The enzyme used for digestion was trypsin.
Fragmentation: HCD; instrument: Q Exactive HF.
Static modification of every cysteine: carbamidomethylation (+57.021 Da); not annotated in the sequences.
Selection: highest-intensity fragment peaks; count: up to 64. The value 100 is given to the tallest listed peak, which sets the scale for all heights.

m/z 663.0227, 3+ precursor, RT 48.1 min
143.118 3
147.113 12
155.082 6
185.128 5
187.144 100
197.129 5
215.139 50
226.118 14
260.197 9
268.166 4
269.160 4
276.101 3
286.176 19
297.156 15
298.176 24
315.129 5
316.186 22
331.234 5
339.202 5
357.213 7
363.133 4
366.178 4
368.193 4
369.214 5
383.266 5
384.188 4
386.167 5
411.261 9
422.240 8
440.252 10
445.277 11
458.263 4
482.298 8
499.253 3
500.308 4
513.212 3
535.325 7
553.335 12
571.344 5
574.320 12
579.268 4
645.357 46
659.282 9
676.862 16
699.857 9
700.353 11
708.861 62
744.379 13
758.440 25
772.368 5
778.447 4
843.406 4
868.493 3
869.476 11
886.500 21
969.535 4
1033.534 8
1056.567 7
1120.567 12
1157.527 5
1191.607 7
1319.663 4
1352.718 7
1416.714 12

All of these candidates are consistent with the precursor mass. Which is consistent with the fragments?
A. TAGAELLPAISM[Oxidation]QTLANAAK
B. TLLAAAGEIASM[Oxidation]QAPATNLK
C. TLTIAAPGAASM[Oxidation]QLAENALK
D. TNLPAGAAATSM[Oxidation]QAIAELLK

Answer: C
Count the b and y ions that match: 1 for A, 3 for B, 19 for C and 4 for D.

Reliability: 0.99
Assigned peaks: 147.113 -> y1 | 155.082 -> int. PG | 185.128 -> int. IA | 187.144 -> a2 | 197.129 -> b2-H2O | 215.139 -> b2 | 226.118 -> int. APG | 260.197 -> y2 | 268.166 -> int. TIA-H2O | 276.101 -> int. M[Oxidation]Q | 286.176 -> int. TIA | 297.156 -> int. AAPG | 298.176 -> b3-H2O | 315.129 -> int. AEN | 316.186 -> b3 | 331.234 -> y3 | 357.213 -> int. TIAA | 363.133 -> int. SM[Oxidation]Q | 384.188 -> int. PGAAS | 386.167 -> int. AENA | 411.261 -> b4-H2O | 445.277 -> y4 | 482.298 -> b5-H2O | 500.308 -> b5 | 553.335 -> b6-H2O | 571.344 -> b6 | 574.320 -> y5 | 645.357 -> y6 | 676.862 -> y14-CH4SO^2 | 699.857 -> y14-H2O^2 | 700.353 -> y14-NH3^2 | 708.861 -> y14^2 | 744.379 -> y15^2 | 758.440 -> y7 | 778.447 -> b9-H2O | 868.493 -> y8-H2O | 869.476 -> y8-NH3 | 886.500 -> y8 | 969.535 -> y9-CH4SO | 1033.534 -> y9 | 1056.567 -> y10-CH4SO | 1120.567 -> y10 | 1191.607 -> y11 | 1319.663 -> y13 | 1352.718 -> y14-CH4SO | 1416.714 -> y14